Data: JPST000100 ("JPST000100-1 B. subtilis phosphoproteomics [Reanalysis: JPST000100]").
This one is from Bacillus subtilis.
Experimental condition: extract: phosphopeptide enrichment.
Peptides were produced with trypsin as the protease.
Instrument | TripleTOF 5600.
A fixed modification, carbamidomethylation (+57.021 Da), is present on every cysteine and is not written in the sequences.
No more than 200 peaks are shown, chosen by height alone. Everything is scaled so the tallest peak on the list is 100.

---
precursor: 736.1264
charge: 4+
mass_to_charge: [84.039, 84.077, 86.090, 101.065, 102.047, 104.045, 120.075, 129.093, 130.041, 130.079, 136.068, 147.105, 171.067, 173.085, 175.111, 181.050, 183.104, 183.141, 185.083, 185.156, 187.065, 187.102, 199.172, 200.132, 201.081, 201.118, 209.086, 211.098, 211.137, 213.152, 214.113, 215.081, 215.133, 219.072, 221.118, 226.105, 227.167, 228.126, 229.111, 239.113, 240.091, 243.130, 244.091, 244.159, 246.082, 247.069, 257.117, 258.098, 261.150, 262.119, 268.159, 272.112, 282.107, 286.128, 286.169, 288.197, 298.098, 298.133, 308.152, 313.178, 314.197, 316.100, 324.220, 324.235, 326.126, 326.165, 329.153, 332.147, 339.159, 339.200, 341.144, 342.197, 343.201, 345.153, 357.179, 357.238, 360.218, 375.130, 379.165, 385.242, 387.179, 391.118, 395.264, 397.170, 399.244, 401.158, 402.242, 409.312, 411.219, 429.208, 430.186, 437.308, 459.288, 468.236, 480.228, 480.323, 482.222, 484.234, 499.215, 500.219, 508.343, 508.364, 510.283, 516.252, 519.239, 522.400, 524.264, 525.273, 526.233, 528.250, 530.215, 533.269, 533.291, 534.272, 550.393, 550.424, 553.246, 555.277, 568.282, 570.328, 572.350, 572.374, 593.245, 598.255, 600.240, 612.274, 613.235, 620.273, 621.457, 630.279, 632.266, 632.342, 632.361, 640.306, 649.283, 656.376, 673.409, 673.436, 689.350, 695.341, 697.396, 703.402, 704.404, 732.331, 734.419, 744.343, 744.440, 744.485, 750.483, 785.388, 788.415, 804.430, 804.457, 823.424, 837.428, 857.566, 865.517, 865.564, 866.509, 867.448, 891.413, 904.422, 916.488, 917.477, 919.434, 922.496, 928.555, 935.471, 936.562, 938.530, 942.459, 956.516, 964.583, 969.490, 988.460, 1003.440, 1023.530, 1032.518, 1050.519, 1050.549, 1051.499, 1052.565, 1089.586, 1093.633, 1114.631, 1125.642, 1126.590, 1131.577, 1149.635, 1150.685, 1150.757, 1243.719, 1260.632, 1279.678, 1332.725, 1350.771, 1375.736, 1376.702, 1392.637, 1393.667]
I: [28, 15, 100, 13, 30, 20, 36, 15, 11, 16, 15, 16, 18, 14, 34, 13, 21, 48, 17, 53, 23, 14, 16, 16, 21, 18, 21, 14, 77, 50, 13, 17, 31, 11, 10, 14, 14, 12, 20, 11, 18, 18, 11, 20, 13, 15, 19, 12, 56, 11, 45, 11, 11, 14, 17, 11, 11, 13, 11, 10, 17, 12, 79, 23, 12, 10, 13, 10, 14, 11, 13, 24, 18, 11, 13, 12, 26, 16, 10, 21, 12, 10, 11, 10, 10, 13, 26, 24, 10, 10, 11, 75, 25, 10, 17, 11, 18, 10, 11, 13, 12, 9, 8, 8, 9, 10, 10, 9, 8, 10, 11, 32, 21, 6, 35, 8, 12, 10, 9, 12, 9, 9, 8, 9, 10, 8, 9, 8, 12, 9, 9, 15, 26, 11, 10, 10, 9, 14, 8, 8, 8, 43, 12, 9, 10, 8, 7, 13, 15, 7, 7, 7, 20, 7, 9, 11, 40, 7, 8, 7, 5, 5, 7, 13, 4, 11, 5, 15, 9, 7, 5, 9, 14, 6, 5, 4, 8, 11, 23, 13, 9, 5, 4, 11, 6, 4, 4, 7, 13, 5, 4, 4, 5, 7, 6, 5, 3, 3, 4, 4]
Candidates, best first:
- LVEVQQTSAMLTTFNEVDMTAVMNLR - probable, 90%
Intensity explained: 9%
Bond coverage: 10 of 25
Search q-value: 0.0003
Source protein: Dihydrolipoyllysine-residue succinyltransferase component of 2-oxoglutarate dehydrogenase complex (odhB, P16263)
Fragment matches: y3 at 402.242 | y4 at 533.291 | y5 at 632.361 | y6 at 703.402 | y7 at 804.457 | y8 at 935.471 | y9 at 1050.519 | b3 at 342.197 | b6 at 697.396 | b9 at 956.516 | y8-H2O at 917.477 | y9-H2O at 1032.518 | y10-H2O at 1131.577 | y11-H2O at 1260.632 | y16-NH3²⁺ at 919.434 | b8-H2O at 867.448 | y6 13C at 704.404